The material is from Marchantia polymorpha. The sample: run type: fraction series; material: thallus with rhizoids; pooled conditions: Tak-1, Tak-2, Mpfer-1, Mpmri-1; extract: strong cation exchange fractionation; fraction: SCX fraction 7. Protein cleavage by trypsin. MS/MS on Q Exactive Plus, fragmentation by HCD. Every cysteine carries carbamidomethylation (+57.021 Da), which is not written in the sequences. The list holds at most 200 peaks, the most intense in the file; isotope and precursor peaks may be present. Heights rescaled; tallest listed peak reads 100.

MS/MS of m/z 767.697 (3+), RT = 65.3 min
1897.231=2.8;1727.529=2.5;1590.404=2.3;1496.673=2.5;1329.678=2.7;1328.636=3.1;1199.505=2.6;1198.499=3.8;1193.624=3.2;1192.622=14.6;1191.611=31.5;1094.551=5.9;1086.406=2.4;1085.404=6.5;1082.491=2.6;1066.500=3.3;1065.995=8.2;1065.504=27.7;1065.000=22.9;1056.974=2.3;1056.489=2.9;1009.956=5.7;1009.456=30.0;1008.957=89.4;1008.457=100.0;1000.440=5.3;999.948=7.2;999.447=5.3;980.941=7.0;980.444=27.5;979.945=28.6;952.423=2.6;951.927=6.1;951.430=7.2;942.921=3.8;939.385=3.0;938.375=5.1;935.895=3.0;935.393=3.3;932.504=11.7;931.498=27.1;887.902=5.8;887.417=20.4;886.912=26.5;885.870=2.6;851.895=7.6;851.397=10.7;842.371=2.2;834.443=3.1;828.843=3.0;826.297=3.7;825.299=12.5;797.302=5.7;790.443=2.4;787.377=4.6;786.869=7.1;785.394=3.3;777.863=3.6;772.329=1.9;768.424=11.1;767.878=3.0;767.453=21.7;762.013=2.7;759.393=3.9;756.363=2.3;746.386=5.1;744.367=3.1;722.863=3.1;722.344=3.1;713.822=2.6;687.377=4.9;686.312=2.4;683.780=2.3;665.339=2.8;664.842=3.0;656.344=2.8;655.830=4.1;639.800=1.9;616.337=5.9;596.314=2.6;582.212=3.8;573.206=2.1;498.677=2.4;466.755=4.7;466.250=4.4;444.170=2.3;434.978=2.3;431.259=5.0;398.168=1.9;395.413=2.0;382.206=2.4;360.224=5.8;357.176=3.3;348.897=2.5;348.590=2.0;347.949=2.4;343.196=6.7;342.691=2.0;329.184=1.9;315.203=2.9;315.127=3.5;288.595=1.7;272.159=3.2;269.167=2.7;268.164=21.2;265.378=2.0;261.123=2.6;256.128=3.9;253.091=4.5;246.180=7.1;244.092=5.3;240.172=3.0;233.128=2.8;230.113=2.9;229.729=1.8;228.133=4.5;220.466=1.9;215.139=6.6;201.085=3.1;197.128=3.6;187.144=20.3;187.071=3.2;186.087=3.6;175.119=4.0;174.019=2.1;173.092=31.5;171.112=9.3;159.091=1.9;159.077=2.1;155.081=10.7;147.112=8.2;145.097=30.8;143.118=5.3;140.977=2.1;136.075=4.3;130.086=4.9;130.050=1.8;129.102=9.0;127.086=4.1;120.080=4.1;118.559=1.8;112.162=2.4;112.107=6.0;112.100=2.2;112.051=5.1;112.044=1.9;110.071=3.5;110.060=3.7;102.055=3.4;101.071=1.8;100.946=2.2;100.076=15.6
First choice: ATLGGEAEEDHPYPFAGQANVK
Assignment confidence: 0.99
Mods: none | Chemical formula: C101H149N27O35 | Matched intensity: 75% | Backbone bonds with an ion: 19 of 21 | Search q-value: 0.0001 | Stretches of unproven order: A1-T2, G17-Q18
Marked peaks: imm. Q = 101.071, imm. E = 102.055, imm. H = 110.071, imm. F = 120.080, y1-H2O = 129.102, y1-NH3 = 130.086, imm. Y = 136.075, internal LG-CO = 143.118, a2 = 145.097, y1 = 147.112, b2-H2O = 155.081, internal GE-CO = 159.077, internal LG = 171.112, b2 = 173.092, internal GQ = 186.087, internal GE = 187.071, internal TL-CO = 187.144, internal TL-H2O = 197.128, internal EA = 201.085, internal TL = 215.139, internal LGG = 228.133, internal PY-CO = 233.128, internal GGE = 244.092, y2 = 246.180, internal DH = 253.091, internal PY = 261.123, b3-H2O = 268.164, b3-H2O M+1 = 269.167, internal TLG = 272.159, internal GGEA = 315.127, a4 = 315.203, b4 = 343.196, internal LGGE = 357.176, y3 = 360.224, b5-H2O = 382.206, y4 = 431.259, y9^2 = 466.250, y9^2 M+1 = 466.755, y11^2 = 596.314, y6 = 616.337, y12^2 = 664.842, y12^2 M+1 = 665.339, y7 = 687.377, y13^2 = 722.344, parent-NH3^3 = 762.013, y14-H2O^2 = 777.863, y14^2 = 786.869, y14^2 M+1 = 787.377, y8 = 834.443, y15^2 = 851.397, y15^2 M+1 = 851.895, y16^2 = 886.912, y16^2 M+1 = 887.417, y9 = 931.498, y9 M+1 = 932.504, y17-NH3^2 = 942.921, y17^2 = 951.430, y17^2 M+1 = 951.927, y17^2 M+2 = 952.423, y18^2 = 979.945, y18^2 M+1 = 980.444, y18^2 M+2 = 980.941, y19-H2O^2 = 999.447, y19-NH3^2 = 999.948, y19^2 = 1008.457, y19^2 M+1 = 1008.957, y19^2 M+2 = 1009.456, y19^2 M+3 = 1009.956, y20-NH3^2 = 1056.489, y20^2 = 1065.000, y20^2 M+1 = 1065.504, y10 = 1094.551, y11 = 1191.611, y11 M+1 = 1192.622, y11 M+2 = 1193.624